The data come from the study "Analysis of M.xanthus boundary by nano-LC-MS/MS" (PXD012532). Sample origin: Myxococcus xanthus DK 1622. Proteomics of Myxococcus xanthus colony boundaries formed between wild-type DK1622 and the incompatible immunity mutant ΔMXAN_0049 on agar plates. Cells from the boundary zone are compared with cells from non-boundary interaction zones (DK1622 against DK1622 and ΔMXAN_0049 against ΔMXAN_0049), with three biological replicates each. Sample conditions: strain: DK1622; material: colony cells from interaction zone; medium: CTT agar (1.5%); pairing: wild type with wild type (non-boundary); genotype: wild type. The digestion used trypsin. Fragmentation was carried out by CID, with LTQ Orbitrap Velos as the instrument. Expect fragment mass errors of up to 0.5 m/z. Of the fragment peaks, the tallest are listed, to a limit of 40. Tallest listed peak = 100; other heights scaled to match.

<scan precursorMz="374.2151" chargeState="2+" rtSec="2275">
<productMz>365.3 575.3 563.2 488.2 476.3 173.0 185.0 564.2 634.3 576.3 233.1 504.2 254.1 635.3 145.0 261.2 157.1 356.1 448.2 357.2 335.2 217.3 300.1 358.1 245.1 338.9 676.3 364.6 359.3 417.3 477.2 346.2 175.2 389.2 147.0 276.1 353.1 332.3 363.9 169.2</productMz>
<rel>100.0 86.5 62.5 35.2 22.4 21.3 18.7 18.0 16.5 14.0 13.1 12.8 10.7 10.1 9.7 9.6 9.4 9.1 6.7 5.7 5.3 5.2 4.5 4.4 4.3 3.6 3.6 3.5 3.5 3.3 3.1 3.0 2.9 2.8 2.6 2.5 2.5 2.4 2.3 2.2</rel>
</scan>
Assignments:
mz,ion
147.0,y1
276.1,y2
389.2,y3
476.3,y4
575.3,y5
676.3,y6
338.9,y6^2
173.0,b2
254.1,b3-H2O
145.0,a2
365.3,p-H2O^2
477.2,y4 iso1
576.3,y5 iso1
Ranked matches:
1. ATVSLEK - very high
Intensity explained: 51%
Bond coverage: 6 of 6
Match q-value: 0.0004